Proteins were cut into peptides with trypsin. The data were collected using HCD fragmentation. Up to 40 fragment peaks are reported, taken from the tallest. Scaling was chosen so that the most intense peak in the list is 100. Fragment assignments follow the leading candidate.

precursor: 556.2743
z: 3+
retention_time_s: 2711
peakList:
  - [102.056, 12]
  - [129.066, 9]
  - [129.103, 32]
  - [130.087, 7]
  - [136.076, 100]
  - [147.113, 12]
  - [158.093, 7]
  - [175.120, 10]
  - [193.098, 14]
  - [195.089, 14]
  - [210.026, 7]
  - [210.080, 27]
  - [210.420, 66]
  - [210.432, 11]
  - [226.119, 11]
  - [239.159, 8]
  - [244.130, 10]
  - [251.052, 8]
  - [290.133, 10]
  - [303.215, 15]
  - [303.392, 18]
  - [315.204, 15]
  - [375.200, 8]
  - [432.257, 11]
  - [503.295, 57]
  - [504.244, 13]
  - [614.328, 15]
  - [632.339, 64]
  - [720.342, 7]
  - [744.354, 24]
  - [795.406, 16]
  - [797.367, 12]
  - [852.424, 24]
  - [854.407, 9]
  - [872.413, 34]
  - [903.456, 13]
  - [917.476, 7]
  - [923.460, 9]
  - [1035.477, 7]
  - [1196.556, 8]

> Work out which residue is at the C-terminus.
Lysine [K].

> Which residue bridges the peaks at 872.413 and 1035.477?
gap=163.064; residue=tyrosine (Y); residue mass=163.063

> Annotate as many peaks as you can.
y_1	147.11
y_2	303.22
y_3	432.26
y_4	503.30
y_5	632.34
y_6	795.41
y_7	852.42
y_8	923.46
y_11	1196.56
y_13^2	720.34
b_2	129.07
b_8	744.35
b_10	872.41
b_11	1035.48
y_1-H2O	129.10
y_1-NH3	130.09
y_5-H2O	614.33
b_10-H2O	854.41
int. DK	244.13
immonium E	102.06
immonium Y	136.08

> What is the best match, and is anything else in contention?
#1 AGVDKGTDAGYEAERK (99%)

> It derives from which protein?
Trifunctional enzyme subunit alpha, mitochondrial (Mtpalpha, Q9V397), residues 322 to 337.

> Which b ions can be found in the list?
b2, b8, b10 and b11.

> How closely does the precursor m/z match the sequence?
We calculate m/z 556.2726, so the error is +3.1 ppm.